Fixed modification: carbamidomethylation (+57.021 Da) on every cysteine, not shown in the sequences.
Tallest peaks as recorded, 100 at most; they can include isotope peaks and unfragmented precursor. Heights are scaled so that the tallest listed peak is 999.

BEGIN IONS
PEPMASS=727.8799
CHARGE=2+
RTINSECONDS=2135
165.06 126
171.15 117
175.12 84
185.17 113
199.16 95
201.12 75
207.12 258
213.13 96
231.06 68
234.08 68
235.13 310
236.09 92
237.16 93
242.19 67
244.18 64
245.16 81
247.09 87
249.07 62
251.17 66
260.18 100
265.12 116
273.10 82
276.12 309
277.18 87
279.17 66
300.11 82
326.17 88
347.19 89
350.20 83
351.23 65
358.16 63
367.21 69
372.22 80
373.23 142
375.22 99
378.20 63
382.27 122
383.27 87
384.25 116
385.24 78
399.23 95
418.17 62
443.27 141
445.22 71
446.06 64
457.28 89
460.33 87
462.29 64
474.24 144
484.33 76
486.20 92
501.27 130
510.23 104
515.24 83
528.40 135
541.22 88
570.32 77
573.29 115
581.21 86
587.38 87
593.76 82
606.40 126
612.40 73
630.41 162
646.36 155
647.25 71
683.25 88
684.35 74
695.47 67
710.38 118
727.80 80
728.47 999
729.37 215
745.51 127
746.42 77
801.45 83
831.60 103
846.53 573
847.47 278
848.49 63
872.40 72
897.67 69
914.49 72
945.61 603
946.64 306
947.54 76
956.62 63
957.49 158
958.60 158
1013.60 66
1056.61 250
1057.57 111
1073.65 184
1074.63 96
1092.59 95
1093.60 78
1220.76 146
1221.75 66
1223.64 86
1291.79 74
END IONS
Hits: {"YAFQVTDEQLLK": "very high"}
Modifications: none
Calculated monoisotopic mass: 1453.7453 Da
Mass error: -0.0 ppm
Intensity explained: 36%
Stretches of unproven order: Q9-L10, L11-K12
Fragment annotation: 207.12 -> a2 | 235.13 -> b2 | 260.18 -> y2 | 373.23 -> y3 or y6^2 | 382.27 -> b3 | 484.33 -> y4-17 | 501.27 -> y4 | 510.23 -> b4 | 612.40 -> y5-18 | 630.41 -> y5 | 710.38 -> b6 | 745.51 -> y6 | 746.42 -> y6 M+1 | 846.53 -> y7 | 847.47 -> y7 M+1 | 945.61 -> y8 | 946.64 -> y8 M+1 | 1056.61 -> y9-17 | 1057.57 -> y9-17 M+1 | 1073.65 -> y9 | 1074.63 -> y9 M+1 | 1220.76 -> y10 | 1221.75 -> y10 M+1 | 1291.79 -> y11

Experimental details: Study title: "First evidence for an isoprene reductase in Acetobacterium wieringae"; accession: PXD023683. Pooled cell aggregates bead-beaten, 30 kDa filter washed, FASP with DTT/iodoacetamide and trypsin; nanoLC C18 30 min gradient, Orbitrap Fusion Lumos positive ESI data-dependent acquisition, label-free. Conditions of this sample: organism: enrichment culture (Acetobacterium wieringae and Comamonas sp.); material: cells; medium: H2/bicarbonate minimal medium; treatment: isoprene; time: 10 days. The digest was prepared with trypsin. Instrument: Orbitrap Fusion Lumos (fragmentation by HCD). Fragment tolerance: 0.5 m/z.